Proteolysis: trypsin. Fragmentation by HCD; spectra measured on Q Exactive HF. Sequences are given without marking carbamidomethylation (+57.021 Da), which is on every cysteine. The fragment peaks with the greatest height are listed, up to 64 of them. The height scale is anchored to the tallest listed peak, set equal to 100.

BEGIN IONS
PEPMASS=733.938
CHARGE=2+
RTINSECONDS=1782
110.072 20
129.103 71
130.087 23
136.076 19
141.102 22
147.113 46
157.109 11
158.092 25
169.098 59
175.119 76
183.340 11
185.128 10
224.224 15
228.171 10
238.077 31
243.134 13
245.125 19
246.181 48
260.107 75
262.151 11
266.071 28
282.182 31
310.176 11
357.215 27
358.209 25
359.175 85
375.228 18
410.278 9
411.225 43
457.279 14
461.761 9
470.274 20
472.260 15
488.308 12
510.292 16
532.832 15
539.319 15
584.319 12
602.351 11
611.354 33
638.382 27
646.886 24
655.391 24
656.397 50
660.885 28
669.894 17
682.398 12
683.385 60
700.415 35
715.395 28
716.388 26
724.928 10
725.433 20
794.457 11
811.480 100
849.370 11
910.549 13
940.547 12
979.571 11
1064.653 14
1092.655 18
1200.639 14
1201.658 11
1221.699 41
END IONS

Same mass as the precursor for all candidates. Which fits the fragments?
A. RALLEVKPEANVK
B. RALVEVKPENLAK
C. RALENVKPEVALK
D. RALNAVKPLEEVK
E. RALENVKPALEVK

Candidate E: RALENVKPALEVK. Ion types: b and y; matched: 5 for A, 2 for B, 7 for C, 7 for D and 14 for E.

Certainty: almost certain
Fragment annotation: y1-H2O at 129.10, y1-NH3 at 130.09, y1 at 147.11, y2-H2O at 228.17, y2 at 246.18, internal PAL at 282.18, y3-H2O at 357.22, y3 at 375.23, internal KPAL at 410.28, internal PALE at 411.23, b4 at 470.27, y4 at 488.31, internal PALEV at 510.29, b5 at 584.32, b11-H2O++ at 602.35, b11++ at 611.35, y6-H2O at 638.38, y12-H2O++ at 646.89, a6 at 655.39, y6 at 656.40, b12++ at 660.89, b6 at 683.39, precursor-H2O++ at 724.93, precursor-NH3++ at 725.43, b7-NH3 at 794.46, b7 at 811.48, b9 at 979.57, a10 at 1064.65, b10 at 1092.66, b11 at 1221.70